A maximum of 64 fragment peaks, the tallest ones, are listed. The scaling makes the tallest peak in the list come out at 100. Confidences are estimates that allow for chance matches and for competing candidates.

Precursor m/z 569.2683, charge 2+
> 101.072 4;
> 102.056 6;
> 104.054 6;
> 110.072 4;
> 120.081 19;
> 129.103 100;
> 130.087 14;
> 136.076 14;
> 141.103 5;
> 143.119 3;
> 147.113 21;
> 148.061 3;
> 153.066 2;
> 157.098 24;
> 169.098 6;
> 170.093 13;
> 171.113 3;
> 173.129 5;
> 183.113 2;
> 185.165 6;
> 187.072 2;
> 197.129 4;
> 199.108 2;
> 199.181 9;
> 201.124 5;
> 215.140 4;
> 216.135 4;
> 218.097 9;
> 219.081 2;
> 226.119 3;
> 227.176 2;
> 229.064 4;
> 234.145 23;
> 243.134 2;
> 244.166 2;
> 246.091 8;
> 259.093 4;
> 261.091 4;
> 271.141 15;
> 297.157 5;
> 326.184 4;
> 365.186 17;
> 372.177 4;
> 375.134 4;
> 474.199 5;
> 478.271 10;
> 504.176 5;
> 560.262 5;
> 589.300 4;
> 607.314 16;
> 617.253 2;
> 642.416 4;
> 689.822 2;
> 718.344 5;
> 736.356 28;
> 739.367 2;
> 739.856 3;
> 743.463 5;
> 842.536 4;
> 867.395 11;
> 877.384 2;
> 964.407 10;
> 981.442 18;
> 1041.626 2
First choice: GVNMEELMSK
Posterior probability: 99%
Modified residues: none
Molecular formula: C46H80N12O17S2
Mass error: +1.3 ppm
Matched intensity: 70%
Bonds covered: 8 of 9
Measured neutral mass: 1136.522 Da
Explained peaks:
mz,ion
102.056,imm(E)
104.054,imm(M)
129.103,a2+
130.087,y1-NH3+
147.113,y1+
157.098,b2+
215.140,int EL-CO
216.135,y2-H2O+
218.097,int NM-CO
219.081,int MS
234.145,y2+
243.134,int EL
246.091,int NM
259.093,int EE
261.091,int ME
271.141,b3+
365.186,y3+
372.177,int EEL
375.134,int NME
478.271,y4+
504.176,int NMEE
560.262,prec-H2O++
589.300,y5-H2O+
607.314,y5+
718.344,y6-H2O+
736.356,y6+
867.395,y7+
964.407,y8-NH3+
981.442,y8+

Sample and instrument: Sample from Homo sapiens. Enzyme: trypsin. Precursor fragmentation: HCD.